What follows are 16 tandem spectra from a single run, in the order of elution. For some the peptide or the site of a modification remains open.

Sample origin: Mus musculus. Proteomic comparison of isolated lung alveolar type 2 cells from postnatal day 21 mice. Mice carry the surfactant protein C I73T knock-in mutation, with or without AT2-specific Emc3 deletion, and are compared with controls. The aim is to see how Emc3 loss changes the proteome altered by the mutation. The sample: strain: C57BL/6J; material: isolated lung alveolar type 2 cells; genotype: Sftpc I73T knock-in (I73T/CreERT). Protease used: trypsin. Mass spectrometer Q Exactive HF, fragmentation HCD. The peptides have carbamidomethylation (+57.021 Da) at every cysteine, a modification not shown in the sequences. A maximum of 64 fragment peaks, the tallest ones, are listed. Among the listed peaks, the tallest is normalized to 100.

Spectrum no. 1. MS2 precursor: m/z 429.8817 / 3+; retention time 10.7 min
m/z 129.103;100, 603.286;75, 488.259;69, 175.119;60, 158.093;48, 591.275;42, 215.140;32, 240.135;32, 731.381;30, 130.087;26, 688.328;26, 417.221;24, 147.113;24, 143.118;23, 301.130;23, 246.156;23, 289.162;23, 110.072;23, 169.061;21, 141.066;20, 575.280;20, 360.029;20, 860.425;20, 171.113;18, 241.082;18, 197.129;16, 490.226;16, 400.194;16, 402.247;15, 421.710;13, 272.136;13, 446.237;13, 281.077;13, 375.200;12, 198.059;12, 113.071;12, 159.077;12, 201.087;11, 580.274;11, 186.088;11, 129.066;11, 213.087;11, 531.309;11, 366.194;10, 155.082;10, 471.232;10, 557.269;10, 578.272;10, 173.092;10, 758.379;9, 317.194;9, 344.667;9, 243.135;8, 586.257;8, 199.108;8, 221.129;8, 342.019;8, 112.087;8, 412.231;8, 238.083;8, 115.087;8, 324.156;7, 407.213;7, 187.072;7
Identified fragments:
175.119: y1
289.162: y2
417.221: y3
488.259: y4
603.286: y5
731.381: y6
366.194: y6²⁺
860.425: y7
186.088: b2
557.269: b10²⁺
272.136: y2-NH3
400.194: y3-NH3
471.232: y4-NH3
586.257: y5-NH3
421.710: y7-H2O²⁺
169.061: b2-NH3
158.093: a2
112.087: immonium R-NH3
First choice: NAELEKDAQNR
ID confidence: 99%
Precursor mass error: +1.4 ppm; Taxon: Mus musculus

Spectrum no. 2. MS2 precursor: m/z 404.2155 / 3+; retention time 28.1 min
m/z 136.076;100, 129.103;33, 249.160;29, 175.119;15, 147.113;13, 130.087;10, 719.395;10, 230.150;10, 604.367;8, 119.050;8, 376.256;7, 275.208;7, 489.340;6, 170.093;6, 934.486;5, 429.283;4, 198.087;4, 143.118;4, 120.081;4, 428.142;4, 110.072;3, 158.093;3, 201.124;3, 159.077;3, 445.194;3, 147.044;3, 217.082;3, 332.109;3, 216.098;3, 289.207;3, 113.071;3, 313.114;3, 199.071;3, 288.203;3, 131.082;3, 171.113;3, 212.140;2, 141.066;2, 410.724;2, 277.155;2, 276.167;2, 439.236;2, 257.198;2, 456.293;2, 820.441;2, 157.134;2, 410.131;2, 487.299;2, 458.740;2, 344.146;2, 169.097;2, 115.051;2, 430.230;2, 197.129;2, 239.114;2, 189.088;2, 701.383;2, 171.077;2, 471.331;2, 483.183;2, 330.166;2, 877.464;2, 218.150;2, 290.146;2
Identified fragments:
147.113: y1
275.208: y2
376.256: y3
489.340: y4
604.367: y5
719.395: y6
820.441: y7
410.724: y7²⁺
877.464: y8
439.236: y8²⁺
934.486: y9
277.155: b2
129.103: y1-H2O
130.087: y1-NH3
257.198: y2-H2O
471.331: y4-H2O
701.383: y6-H2O
430.230: y8-H2O²⁺
458.740: y9-H2O²⁺
249.160: a2
115.051: int GG
131.082: int GT-CO
141.066: int GT-H2O
143.118: int LG-CO
159.077: int GT
171.113: int LG
189.088: int TD-CO
198.087: int GGT-H2O
199.071: int TD-H2O
212.140: int TK-H2O
216.098: int GGT
217.082: int TD
230.150: int TK
330.166: int DLT
332.109: int TDD
344.146: int DDL
445.194: int TDDL
136.076: immonium Y
First choice: YLGGTDDLTKK
ID confidence: 99%
Precursor mass error: +0.5 ppm; Taxon: Mus musculus

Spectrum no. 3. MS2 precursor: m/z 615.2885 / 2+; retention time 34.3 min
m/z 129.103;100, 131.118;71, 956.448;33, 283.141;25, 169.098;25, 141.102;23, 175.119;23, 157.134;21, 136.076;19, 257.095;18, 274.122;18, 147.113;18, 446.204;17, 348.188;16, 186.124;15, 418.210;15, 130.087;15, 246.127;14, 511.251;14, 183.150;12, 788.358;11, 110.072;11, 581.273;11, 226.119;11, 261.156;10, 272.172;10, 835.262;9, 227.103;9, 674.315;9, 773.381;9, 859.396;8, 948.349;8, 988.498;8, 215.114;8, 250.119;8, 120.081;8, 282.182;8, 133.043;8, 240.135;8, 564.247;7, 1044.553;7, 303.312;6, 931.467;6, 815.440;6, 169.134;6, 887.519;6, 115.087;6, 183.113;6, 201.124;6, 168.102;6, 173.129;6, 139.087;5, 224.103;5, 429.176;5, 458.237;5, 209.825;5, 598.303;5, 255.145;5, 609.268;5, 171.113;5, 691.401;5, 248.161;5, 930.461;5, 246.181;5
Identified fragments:
147.113: y1
261.156: y2
348.188: y3
511.251: y4
674.315: y5
788.358: y6
859.396: y7
956.448: y8
274.122: b2
129.103: y1-H2O
130.087: y1-NH3
246.127: a2
283.141: int PAN
446.204: int PANY
609.268: int PANYY
133.043: immonium C(cam)
136.076: immonium Y
First choice: LCPANYYSNK
ID confidence: 99%
Precursor mass error: +6.3 ppm; Taxon: Mus musculus

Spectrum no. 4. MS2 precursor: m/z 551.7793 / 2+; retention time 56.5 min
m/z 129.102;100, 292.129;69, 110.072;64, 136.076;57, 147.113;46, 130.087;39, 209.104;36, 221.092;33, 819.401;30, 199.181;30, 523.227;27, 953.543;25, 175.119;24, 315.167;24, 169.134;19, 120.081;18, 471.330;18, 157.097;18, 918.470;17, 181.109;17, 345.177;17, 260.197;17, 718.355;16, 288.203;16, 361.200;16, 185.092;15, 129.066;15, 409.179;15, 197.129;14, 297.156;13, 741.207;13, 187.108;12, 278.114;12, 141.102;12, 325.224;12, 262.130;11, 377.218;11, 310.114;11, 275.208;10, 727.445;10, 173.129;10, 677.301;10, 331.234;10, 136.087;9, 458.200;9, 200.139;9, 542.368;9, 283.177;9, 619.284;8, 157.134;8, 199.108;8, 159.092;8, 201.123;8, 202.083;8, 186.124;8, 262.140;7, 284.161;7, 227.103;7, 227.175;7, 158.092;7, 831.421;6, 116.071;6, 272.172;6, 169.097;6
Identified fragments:
175.119: y1
361.200: y2
619.284: y4
718.355: y5
819.401: y6
918.470: y7
185.092: b2
284.161: b3
158.092: y1-NH3
157.097: a2
159.092: immonium W
First choice: SPVTVEEWR
ID confidence: 90%
Precursor mass error: -1.3 ppm; Taxon: Mus musculus

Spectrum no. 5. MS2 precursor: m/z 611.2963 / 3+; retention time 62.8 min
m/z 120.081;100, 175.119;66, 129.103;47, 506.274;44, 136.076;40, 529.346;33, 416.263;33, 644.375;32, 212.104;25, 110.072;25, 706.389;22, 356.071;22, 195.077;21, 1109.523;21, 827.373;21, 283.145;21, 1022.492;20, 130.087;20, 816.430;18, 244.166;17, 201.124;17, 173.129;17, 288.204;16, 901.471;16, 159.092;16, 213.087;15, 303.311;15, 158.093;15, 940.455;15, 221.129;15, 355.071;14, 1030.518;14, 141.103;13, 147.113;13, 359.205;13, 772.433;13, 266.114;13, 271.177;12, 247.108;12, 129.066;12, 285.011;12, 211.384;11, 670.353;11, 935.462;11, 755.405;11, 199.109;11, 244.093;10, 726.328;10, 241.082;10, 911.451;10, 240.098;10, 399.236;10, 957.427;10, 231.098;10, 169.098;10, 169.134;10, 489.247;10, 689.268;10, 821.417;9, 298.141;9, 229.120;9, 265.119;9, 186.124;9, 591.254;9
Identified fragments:
175.119: y1
288.204: y2
416.263: y3
529.346: y4
644.375: y5
772.433: y6
901.471: y7
1030.518: y8
158.093: y1-NH3
271.177: y2-NH3
399.236: y3-NH3
755.405: y6-NH3
212.104: b2-H2O
213.087: b2-NH3
First choice: QTDNETLEEQDIQLR
ID confidence: 99%
Precursor mass error: +4.1 ppm; Taxon: Mus musculus

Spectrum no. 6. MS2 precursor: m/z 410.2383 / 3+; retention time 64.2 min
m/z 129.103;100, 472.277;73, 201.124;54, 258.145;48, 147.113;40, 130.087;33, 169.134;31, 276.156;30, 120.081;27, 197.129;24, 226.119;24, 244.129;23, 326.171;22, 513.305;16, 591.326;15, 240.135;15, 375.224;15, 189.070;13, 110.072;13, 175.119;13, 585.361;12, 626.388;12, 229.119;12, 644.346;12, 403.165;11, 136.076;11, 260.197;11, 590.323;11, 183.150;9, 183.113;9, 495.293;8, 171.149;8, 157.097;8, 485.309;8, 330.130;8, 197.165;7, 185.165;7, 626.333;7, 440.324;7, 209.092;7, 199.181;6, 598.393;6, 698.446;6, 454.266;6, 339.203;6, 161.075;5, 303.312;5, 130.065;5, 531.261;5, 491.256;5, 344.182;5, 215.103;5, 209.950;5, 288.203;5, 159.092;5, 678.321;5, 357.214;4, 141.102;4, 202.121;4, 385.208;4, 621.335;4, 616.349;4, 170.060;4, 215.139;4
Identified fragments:
147.113: y1
276.156: y2
375.224: y3
472.277: y4
585.361: y5
698.446: y6
189.070: b2
403.165: b4
531.261: b5
644.346: b6
129.103: y1-H2O
130.087: y1-NH3
258.145: y2-H2O
357.214: y3-H2O
454.266: y4-H2O
626.333: b6-H2O
161.075: a2
616.349: a6
326.171: int PVE
First choice: MGVDKIIPVEK
ID confidence: 99%
Precursor mass error: +2.7 ppm; Taxon: Mus musculus

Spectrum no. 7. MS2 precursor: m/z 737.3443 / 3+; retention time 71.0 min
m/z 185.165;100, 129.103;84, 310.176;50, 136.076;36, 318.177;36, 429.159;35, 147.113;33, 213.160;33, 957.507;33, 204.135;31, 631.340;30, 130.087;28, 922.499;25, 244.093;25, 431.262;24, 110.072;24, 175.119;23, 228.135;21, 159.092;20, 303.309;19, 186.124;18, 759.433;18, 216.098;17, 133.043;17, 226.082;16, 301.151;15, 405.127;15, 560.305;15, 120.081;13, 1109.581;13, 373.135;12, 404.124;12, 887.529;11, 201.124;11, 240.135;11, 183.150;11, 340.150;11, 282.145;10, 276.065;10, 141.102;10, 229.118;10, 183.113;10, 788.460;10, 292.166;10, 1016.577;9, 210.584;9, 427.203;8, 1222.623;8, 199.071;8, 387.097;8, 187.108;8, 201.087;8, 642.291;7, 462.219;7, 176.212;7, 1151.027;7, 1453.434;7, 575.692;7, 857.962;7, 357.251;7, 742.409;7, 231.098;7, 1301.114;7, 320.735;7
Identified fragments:
147.113: y1
204.135: y2
318.177: y3
431.262: y4
560.305: y5
631.340: y6
759.433: y7
922.499: y8
1222.623: y10
213.160: b2
129.103: y1-H2O
130.087: y1-NH3
186.124: y2-H2O
187.108: y2-NH3
301.151: y3-NH3
742.409: y7-NH3
310.176: b3-NH3
185.165: a2
201.087: int AE
216.098: int NE-CO
226.082: int NE-H2O
228.135: int LN
244.093: int NE
276.065: int CD
292.166: int YK
373.135: int NEE
404.124: int CDQ
133.043: immonium C(cam)
136.076: immonium Y
159.092: immonium W
First choice: VLNEECDQNWYKAELNGK
ID confidence: 99%
Precursor mass error: +0.0 ppm; Taxon: Mus musculus

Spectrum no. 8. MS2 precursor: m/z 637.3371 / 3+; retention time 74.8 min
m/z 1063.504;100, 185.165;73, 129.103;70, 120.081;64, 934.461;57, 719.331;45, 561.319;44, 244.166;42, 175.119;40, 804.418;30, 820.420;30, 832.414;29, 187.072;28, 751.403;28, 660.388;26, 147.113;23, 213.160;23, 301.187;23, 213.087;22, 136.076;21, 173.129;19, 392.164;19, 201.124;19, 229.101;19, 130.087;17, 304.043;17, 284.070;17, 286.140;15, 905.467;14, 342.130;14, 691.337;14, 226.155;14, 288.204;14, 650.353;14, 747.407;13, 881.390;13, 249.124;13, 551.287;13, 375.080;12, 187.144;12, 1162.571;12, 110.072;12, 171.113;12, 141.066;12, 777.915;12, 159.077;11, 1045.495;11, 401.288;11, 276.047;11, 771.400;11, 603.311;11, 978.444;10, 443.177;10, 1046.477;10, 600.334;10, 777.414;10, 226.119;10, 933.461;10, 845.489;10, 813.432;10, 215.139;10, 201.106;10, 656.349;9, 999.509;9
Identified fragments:
175.119: y1
656.349: y6
777.414: y14²⁺
187.072: b2
286.140: b3
804.418: y15-NH3²⁺
159.077: a2
120.081: immonium F
777.915: y14²⁺+i
First choice: GEVAPDRFPTLAGNNPVR
ID confidence: 90%
Precursor mass error: +4.6 ppm; Taxon: Mus musculus

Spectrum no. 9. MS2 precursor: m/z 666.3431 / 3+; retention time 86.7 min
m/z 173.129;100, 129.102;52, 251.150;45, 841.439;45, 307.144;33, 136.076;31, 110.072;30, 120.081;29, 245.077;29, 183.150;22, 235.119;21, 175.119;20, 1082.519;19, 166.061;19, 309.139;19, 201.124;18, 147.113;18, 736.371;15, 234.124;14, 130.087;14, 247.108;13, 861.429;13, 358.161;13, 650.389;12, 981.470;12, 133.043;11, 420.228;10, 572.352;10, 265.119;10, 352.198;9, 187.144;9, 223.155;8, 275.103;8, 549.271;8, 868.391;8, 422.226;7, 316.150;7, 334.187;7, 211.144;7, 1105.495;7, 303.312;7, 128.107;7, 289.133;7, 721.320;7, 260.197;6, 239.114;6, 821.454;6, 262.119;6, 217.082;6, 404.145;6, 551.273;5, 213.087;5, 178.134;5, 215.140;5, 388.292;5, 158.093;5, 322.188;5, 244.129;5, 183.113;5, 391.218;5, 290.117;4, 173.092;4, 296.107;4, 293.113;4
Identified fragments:
175.119: y1
572.352: y5
861.429: y7
1105.495: y9
736.371: y12²⁺
841.439: y14²⁺
201.124: b2
316.150: b3
158.093: y1-NH3
183.113: b2-H2O
173.129: a2
133.043: immonium C(cam)
First choice: TVDPLPLREDCEANVLR
ID confidence: 90%
Precursor mass error: +1.3 ppm; Taxon: Mus musculus

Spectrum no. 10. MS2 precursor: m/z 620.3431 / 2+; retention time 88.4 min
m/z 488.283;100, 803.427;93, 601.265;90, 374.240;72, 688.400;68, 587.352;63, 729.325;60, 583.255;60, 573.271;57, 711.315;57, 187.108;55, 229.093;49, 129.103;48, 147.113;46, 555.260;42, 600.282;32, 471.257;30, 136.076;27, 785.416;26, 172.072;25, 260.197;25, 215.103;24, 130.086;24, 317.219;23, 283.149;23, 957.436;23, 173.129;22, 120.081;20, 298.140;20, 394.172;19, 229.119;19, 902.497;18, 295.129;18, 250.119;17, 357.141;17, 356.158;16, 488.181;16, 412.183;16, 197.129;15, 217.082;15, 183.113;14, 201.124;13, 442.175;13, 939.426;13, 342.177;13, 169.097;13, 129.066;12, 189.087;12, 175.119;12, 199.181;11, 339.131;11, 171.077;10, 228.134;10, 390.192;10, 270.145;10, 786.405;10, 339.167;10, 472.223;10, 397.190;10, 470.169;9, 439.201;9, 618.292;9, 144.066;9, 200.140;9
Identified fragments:
147.113: y1
260.197: y2
129.103: y1-H2O
130.086: y1-NH3
250.119: a2
120.081: immonium F
136.076: immonium Y
First choice: NYQVQFVTLK
ID confidence: 60%

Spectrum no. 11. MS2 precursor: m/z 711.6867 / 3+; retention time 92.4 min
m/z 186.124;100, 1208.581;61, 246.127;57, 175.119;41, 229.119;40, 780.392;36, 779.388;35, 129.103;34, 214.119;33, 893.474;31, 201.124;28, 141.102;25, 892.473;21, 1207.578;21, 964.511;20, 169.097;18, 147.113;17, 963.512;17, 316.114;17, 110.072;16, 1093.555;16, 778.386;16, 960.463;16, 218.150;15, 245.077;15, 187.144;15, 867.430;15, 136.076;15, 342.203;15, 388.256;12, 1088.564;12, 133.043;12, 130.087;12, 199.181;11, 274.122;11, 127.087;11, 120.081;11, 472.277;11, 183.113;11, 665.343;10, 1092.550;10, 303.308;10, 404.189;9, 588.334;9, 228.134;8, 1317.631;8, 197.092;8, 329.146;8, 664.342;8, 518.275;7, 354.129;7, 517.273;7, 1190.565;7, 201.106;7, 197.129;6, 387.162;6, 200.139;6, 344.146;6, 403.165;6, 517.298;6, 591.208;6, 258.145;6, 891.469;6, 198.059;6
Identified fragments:
147.113: y1
218.150: y2
388.256: y4
517.298: y5
588.334: y6
960.463: y9
1088.564: y10
229.119: b2
342.203: b3
129.103: y1-H2O
130.087: y1-NH3
200.139: y2-H2O
201.124: a2
133.043: immonium C(cam)
First choice: IDLLDDSCIKNEEAEGLAK
ID confidence: 99%
Precursor mass error: +3.5 ppm; Taxon: Mus musculus

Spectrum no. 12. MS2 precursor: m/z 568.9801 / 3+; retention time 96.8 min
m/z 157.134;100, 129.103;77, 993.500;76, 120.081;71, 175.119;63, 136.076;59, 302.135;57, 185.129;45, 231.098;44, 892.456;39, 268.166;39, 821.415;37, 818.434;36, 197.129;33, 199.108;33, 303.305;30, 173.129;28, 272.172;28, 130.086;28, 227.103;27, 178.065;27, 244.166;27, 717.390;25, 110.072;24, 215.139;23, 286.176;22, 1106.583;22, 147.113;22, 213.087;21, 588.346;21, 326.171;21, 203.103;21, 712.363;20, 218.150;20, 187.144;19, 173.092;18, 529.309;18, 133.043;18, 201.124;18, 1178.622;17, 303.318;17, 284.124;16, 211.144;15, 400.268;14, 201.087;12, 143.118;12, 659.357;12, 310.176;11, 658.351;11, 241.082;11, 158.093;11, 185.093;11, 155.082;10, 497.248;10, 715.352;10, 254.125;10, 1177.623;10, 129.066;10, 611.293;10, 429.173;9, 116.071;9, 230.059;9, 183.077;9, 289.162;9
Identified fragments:
175.119: y1
272.172: y2
400.268: y3
529.309: y4
658.351: y5
821.415: y6
892.456: y7
993.500: y8
1106.583: y9
1177.623: y10
185.129: b2
158.093: y1-NH3
157.134: a2
268.166: int AIT-H2O
284.124: int TEA-H2O
286.176: int AIT
302.135: int TEA
136.076: immonium Y
First choice: LAITEAITAYEEKPR
ID confidence: 98%
Precursor mass error: +5.3 ppm; Taxon: Mus musculus

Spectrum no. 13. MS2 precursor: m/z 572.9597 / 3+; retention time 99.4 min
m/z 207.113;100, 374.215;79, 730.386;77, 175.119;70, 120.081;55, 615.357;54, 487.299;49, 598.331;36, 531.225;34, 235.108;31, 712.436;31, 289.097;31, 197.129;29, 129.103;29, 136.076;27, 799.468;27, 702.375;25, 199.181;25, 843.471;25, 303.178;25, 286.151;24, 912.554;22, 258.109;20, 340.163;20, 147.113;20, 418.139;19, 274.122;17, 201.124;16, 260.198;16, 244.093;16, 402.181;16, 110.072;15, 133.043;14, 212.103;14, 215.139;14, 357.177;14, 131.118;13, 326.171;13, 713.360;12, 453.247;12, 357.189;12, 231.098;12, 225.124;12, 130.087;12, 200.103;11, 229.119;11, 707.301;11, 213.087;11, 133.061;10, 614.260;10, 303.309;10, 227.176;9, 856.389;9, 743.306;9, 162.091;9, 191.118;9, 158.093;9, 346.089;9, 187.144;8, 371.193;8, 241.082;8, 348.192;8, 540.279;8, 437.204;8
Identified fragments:
175.119: y1
303.178: y2
374.215: y3
487.299: y4
615.357: y5
730.386: y6
843.471: y7
274.122: b2
402.181: b3
531.225: b4
158.093: y1-NH3
286.151: y2-NH3
357.189: y3-NH3
598.331: y5-NH3
713.360: y6-NH3
856.389: b7-H2O
357.177: int IDQ
371.193: int QEL
418.139: int CQE
133.043: immonium C(cam)
First choice: LCQELTEIDQLAQR
ID confidence: 99%
Precursor mass error: +3.5 ppm; Taxon: Mus musculus
Probably co-isolated: SFLSPNQILK, 2+, precursor 573.83. Ions: y1 147.113, b2 235.108, y2 260.198, b3 348.192, y6 712.436, y7 799.468, y8 912.554

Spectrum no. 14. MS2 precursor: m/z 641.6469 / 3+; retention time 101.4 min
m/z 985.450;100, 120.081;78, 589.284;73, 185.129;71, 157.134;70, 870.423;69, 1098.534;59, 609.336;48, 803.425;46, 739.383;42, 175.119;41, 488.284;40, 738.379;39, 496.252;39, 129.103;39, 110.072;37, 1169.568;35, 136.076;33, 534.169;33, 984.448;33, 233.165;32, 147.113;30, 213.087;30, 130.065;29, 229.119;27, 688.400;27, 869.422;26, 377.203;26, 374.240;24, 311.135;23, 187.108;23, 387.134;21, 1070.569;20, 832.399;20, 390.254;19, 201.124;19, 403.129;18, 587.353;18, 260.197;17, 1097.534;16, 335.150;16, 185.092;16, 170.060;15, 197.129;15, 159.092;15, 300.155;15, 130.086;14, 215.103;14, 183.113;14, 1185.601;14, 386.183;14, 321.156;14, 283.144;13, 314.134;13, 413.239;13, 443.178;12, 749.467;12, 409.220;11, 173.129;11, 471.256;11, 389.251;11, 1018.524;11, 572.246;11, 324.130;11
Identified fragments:
147.113: y1
260.197: y2
374.240: y4
488.284: y5
587.353: y6
688.400: y7
803.425: y8
129.103: y1-H2O
130.086: y1-NH3
471.256: y5-NH3
403.129: b4-H2O
534.169: b5-H2O
First choice: EGSM[Oxidation]MLQIDVDTVNGGLK
ID confidence: 50%
Next best: EGSMM[Oxidation]LQIDVDTVNGGLK, 40%
The peaks do not settle the modification site.
Taxon: Mus musculus
Probably co-isolated: LALDMEISAYR, 2+, precursor 641.33. Ions: y1 175.119, b2 185.129, y3 409.220, b4 413.239, y4 496.252, y5 609.336, y6 738.379, y7 869.422, y8 984.448, y9 1097.534

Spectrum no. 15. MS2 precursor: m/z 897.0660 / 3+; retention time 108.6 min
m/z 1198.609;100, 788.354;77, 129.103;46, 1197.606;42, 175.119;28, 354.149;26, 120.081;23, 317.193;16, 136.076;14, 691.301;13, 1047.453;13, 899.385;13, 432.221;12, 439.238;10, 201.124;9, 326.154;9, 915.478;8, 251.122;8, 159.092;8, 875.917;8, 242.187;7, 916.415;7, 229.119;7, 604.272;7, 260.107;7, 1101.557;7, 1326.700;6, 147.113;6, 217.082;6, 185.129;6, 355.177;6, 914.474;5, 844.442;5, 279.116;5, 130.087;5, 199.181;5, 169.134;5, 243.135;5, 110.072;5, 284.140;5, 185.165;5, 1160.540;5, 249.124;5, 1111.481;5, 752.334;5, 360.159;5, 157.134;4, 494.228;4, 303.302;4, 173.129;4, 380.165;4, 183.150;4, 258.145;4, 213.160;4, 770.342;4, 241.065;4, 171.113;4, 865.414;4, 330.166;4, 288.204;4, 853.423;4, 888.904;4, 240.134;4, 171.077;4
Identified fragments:
175.119: y1
317.193: y3
432.221: y4
604.272: y6
691.301: y7
788.354: y8
916.415: y9
1047.453: y10
1160.540: y11
279.116: b2
380.165: b3
752.334: b7
865.414: b8
1111.481: b10
770.342: y8-H2O
899.385: y9-NH3
251.122: a2
240.134: int SGI-H2O
258.145: int SGI
330.166: int SEL
360.159: int DLM
120.081: immonium F
First choice: MFTSGIDLMDMASELMQPSGDDAAR
ID confidence: 99%
Precursor mass error: +8.3 ppm; Taxon: Mus musculus

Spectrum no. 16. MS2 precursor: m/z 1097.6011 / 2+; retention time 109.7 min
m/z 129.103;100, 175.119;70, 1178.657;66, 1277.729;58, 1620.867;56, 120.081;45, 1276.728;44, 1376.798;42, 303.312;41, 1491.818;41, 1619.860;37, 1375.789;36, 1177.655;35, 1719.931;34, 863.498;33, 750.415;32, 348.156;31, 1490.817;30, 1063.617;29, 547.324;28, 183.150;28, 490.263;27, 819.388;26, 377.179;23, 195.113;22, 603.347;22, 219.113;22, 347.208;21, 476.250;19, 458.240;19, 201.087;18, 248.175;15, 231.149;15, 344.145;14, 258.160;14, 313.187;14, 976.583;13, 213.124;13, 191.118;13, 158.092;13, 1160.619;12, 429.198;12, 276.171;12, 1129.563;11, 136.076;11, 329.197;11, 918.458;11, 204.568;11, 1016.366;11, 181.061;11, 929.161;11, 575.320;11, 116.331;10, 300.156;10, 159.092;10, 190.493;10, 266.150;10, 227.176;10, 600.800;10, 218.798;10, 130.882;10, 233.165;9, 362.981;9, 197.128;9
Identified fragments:
175.119: y1
377.179: y3
490.263: y4
603.347: y5
750.415: y6
863.498: y7
976.583: y8
1063.617: y9
1177.655: y10
1276.728: y11
1375.789: y12
1490.817: y13
1619.860: y14
276.171: b2
347.208: b3
476.250: b4
575.320: b5
819.388: b7
918.458: b8
158.092: y1-NH3
258.160: b2-H2O
329.197: b3-H2O
458.240: b4-H2O
600.800: b11-H2O²⁺
248.175: a2
547.324: a5
191.118: int FA-CO
201.087: int AE
219.113: int FA
227.176: int IL
300.156: int AEV
313.187: int VVN
344.145: int VED
348.156: int FAE
429.198: int AEVE
120.081: immonium F
1277.729: y11+i
1376.798: y12+i
1491.818: y13+i
1620.867: y14+i
First choice: KFAEVEDVVNSILFLLSDR
ID confidence: 90%
Precursor mass error: +8.9 ppm; Taxon: Mus musculus